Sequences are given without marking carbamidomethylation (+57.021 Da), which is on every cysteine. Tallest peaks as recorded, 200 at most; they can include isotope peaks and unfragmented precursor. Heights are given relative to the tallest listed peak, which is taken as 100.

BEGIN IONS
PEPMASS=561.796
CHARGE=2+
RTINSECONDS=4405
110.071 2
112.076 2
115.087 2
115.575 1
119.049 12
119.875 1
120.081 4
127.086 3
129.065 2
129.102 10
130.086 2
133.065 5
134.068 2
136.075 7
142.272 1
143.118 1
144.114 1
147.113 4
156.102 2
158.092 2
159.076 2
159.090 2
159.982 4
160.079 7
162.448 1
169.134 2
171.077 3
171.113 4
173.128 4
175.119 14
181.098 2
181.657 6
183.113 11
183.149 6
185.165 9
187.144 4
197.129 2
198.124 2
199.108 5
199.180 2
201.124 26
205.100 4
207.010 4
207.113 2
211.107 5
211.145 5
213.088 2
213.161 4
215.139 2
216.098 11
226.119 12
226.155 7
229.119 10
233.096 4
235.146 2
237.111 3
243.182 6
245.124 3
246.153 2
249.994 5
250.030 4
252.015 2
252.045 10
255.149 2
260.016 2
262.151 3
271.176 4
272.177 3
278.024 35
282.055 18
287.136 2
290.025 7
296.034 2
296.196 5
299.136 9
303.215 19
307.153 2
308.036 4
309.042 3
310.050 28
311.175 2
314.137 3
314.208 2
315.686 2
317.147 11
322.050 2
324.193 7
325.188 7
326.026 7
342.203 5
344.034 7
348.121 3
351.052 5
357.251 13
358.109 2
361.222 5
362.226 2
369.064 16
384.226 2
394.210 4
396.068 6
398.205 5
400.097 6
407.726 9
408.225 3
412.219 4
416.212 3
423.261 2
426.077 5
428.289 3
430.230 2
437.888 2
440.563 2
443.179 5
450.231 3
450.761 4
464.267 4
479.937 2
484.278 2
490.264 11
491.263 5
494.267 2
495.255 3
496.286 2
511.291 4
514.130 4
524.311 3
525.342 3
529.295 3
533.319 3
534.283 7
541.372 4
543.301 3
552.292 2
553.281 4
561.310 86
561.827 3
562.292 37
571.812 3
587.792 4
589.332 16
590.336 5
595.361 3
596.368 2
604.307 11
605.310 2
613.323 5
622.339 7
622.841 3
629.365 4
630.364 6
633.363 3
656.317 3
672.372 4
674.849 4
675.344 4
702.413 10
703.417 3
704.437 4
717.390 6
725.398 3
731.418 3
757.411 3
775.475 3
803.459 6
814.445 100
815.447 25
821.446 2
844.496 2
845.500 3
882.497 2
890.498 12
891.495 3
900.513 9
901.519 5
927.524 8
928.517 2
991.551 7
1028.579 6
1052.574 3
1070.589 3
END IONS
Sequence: MTDAYLAPLK (fairly confident)
Elemental formula: C51H83N11O15S; Monoisotopic mass: 1121.5791 Da; Source protein: Uncharacterized membrane protein Rv3835 (Rv3835, P9WKW5); Measured neutral mass: 1121.577 Da
Fragment annotation: [(129.102, "y1-H2O"), (130.086, "y1-NH3"), (136.075, "imm. Y"), (147.113, "y1"), (205.100, "a2"), (233.096, "b2"), (348.121, "b3"), (357.251, "y3"), (428.289, "y4"), (541.372, "y5"), (553.281, "p-NH3^2+"), (704.437, "y6"), (775.475, "y7"), (890.498, "y8"), (891.495, "y8 13C"), (991.551, "y9")]
Probably co-isolated: EVIVTNTLPIGEDKR, 3+, precursor 561.98. Ions: y1 175.119, b2 229.119, y2 303.215, b3 342.203, y5 604.307, y6 717.390, b7 757.411, y7 814.445, y8 927.524, y9 1028.579

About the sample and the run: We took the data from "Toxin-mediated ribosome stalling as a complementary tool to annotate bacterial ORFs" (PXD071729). The biological source of the sample is Mycobacterium tuberculosis H37Rv. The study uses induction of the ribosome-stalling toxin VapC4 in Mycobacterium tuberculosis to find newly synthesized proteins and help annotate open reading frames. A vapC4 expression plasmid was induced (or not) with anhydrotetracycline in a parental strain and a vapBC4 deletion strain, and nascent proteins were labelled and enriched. Peptides were generated by digestion with trypsin. Tandem mass spectra were obtained on Orbitrap Eclipse.